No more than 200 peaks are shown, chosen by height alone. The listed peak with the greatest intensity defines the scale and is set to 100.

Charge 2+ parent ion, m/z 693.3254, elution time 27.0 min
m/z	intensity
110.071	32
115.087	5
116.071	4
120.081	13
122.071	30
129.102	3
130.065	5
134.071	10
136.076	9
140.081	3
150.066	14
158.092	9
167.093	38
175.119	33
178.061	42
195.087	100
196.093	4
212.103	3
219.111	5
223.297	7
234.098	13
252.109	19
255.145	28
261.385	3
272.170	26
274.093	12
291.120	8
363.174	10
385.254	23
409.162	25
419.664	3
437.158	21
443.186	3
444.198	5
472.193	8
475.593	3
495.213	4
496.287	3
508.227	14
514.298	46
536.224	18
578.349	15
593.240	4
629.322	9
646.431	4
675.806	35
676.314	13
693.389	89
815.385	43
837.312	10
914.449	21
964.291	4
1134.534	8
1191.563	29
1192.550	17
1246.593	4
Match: GHGGYVGEDEIPR - almost certain, 99%
Molecular formula: C59H88N18O21
Monoisotopic mass: 1384.6371 Da
Explained intensity: 53%
Protein match: 1,4-dihydroxy-2-naphthoyl-CoA synthase (menB, A0A0B6AH84)
Position in protein: 80-92
Species: Priestia megaterium
Measured neutral mass: 1384.636 Da
Order taken from the database: G1-H2, G4-Y5, G7-E8
Labelled peaks:
175.119 y1
272.170 y2
385.254 y3
514.298 y4
629.322 y5
815.385 y7
914.449 y8
1134.534 y10
1191.563 y11
195.087 b2
252.109 b3
472.193 b5
158.092 y1-NH3
255.145 y2-NH3
496.287 y4-H2O
234.098 b3-H2O
291.120 b4-H2O
167.093 a2
444.198 a5
110.071 H immonium
136.076 Y immonium
196.093 b2 M+1

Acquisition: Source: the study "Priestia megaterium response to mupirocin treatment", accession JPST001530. Taxonomy: Priestia megaterium NBRC 15308 = ATCC 14581. Sample conditions: strain: NBRC 15308 (ATCC 14581). Proteolysis was carried out with trypsin. MS/MS acquired on Q Exactive.